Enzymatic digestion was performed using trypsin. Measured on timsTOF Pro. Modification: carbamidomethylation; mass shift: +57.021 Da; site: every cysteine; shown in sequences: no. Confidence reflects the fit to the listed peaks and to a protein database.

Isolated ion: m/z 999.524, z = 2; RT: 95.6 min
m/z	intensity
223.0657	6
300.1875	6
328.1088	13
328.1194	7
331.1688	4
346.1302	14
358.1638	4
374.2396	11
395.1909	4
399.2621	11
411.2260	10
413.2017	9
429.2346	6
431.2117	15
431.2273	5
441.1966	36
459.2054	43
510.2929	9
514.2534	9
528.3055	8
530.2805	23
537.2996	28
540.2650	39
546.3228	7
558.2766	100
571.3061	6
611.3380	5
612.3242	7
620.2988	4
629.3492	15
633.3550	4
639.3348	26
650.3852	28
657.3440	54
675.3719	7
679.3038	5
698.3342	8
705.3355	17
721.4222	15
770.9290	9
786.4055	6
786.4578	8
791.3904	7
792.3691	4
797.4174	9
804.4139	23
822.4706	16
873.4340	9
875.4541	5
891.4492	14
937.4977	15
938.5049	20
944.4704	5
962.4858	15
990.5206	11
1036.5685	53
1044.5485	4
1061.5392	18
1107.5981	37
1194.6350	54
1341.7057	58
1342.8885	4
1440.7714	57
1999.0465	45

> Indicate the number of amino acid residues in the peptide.
18 amino acid residues.

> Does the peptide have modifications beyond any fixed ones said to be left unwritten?
No, nothing to report.

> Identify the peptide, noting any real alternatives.
- EESLVVFSAVDTALYNLK, 99%

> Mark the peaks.
374.24 (y3), 537.30 (y4), 650.39 (y5), 721.42 (y6), 822.47 (y7), 937.50 (y8), 1036.57 (y9), 1107.60 (y10), 1194.64 (y11), 1341.71 (y12), 1440.77 (y13), 459.21 (b4), 558.28 (b5), 657.34 (b6), 804.41 (b7), 891.45 (b8), 962.49 (b9), 1061.54 (b10), 633.36 (y5-NH3), 328.11 (b3-H2O), 441.20 (b4-H2O), 540.27 (b5-H2O), 639.33 (b6-H2O), 786.41 (b7-H2O), 873.43 (b8-H2O), 944.47 (b9-H2O), 431.21 (a4), 530.28 (a5), 629.35 (a6), 990.52 (precursor-H2O++), 399.26 (internal-SLVV), 429.23 (internal-ESLV)

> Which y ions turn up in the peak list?
y3, y4, y5, y6, y7, y8, y9, y10, y11, y12 and y13.

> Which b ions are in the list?
b4, b5, b6, b7, b8, b9 and b10.